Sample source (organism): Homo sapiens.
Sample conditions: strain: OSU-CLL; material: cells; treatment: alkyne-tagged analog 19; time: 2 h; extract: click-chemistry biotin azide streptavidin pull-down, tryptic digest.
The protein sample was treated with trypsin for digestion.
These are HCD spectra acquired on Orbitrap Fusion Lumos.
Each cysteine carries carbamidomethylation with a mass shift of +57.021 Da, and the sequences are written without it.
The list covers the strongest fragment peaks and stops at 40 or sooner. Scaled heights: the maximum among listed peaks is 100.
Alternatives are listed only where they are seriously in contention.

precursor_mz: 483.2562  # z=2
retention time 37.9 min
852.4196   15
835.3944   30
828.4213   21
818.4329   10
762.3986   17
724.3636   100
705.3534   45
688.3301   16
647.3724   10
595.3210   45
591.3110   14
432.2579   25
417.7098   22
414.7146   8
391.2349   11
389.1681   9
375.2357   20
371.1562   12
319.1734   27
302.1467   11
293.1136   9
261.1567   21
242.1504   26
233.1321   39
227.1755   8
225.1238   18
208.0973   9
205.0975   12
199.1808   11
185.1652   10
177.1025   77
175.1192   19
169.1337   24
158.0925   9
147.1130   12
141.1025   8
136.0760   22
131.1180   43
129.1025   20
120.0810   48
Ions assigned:
  175.1192 y1 +R
  319.1734 y3 +SG
  432.2579 y4 +L
  595.3210 y5 +Y
  724.3636 y6 +E
  852.4196 y7 +Q
  242.1504 b2 +LQ
  158.0925 y1-NH3
  302.1467 y3-NH3
  835.3944 y7-NH3
  417.7098 y7-H2O^2
  225.1238 b2-NH3
  293.1136 internal EY
  136.0760 immonium Y
Hits: {"LQEYLSGR": "99%"}
PTMs: none; Elemental formula: C42H68N12O14; Calculated monoisotopic mass: 964.4978 Da; Share of listed intensity explained: 41%; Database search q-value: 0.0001; Taxon: Homo sapiens; Order not fixed by the main ion series: S6-G7